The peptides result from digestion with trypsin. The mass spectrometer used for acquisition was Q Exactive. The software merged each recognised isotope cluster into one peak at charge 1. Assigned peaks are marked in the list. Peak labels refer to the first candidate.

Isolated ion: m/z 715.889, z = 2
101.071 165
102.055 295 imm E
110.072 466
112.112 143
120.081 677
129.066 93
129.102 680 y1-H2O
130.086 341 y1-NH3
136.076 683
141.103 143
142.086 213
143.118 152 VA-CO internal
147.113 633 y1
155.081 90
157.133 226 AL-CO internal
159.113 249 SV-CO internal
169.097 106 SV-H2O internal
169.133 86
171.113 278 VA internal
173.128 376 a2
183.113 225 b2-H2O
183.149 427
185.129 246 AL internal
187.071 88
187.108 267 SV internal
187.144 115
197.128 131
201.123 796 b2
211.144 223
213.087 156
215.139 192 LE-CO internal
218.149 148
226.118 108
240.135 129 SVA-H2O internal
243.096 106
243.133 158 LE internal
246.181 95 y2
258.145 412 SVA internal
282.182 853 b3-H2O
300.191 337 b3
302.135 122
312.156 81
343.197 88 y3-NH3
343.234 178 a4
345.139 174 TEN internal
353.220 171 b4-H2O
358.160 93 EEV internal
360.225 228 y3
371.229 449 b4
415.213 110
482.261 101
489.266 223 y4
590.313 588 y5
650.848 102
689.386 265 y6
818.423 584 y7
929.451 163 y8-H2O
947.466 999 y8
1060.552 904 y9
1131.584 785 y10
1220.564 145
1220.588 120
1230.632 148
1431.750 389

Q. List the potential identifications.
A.
1. LSVALEEVTENVK: 99%

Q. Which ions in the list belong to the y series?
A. y1, y2, y3, y4, y5, y6, y7, y8, y9 and y10.

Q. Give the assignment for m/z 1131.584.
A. Peak m/z 1131.584 -> y10: the last 10 residues (ALEEVTENVK), charge 1+.

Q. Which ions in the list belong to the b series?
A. b2, b3 and b4.

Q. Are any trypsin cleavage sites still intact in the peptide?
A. None.